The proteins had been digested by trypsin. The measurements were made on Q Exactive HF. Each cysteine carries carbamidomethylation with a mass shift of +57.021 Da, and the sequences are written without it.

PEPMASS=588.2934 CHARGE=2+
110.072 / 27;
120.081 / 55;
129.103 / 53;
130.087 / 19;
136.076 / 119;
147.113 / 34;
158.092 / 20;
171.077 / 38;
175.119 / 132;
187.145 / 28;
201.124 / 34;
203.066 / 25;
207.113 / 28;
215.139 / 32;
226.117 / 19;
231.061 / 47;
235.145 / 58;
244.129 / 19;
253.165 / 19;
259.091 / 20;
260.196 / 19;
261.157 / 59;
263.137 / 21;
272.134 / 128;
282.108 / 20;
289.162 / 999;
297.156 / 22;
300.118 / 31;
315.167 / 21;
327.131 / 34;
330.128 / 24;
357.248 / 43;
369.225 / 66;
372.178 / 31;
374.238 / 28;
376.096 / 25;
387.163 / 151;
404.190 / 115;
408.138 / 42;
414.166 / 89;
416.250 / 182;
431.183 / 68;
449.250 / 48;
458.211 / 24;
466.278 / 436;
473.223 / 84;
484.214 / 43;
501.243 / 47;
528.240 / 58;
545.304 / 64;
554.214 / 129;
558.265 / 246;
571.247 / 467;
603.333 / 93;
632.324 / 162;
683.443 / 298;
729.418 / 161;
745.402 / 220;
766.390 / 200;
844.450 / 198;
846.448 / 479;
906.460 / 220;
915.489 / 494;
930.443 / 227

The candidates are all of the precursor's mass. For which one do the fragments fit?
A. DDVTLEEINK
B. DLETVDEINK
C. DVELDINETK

A
Compare the matched b and y ions: 9 for A, 3 for B and 1 for C.

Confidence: confident, 99%
Ion assignments: 147.11 y1 | 261.16 y2 | 374.24 y3 | 632.32 y5 | 745.40 y6 | 846.45 y7 | 231.06 b2 | 330.13 b3 | 431.18 b4 | 129.10 y1-H2O | 130.09 y1-NH3 | 244.13 y2-NH3 | 203.07 a2